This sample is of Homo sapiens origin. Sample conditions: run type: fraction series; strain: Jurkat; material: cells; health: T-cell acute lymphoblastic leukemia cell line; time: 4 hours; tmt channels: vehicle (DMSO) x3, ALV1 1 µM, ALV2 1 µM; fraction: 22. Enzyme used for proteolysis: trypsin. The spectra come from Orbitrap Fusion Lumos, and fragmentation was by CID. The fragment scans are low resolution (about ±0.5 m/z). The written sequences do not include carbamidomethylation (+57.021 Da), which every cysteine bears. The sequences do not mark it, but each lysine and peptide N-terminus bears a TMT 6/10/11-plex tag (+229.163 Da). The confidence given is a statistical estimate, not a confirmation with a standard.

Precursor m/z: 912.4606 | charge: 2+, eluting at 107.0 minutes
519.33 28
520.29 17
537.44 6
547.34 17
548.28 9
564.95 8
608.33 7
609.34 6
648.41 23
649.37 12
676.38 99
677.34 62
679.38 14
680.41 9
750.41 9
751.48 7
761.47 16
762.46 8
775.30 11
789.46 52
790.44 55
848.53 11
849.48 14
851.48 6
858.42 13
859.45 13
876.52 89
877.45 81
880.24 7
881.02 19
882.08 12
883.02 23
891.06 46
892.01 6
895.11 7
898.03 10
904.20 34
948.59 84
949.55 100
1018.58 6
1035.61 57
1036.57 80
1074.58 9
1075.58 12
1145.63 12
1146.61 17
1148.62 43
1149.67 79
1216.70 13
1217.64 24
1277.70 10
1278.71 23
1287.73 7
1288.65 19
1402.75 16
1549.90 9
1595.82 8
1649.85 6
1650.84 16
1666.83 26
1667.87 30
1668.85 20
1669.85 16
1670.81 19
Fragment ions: 537.44 -> y4, 608.33 -> y5, 679.38 -> y6, 750.41 -> y7, 851.48 -> y8, 948.59 -> y9, 1035.61 -> y10, 1148.62 -> y11, 1277.70 -> y12, 547.34 -> b3, 676.38 -> b4, 789.46 -> b5, 876.52 -> b6, 1074.58 -> b8, 1145.63 -> b9, 1216.70 -> b10, 1287.73 -> b11, 1649.85 -> b14, 1018.58 -> y10-NH3, 858.42 -> b6-H2O, 648.41 -> a4, 761.47 -> a5, 848.53 -> a6, 519.33 -> a3 or y4-H2O
Peptide call: N(-17.03)GYELSPTAAANFTR (0.70)
Measured neutral mass: 1822.907 Da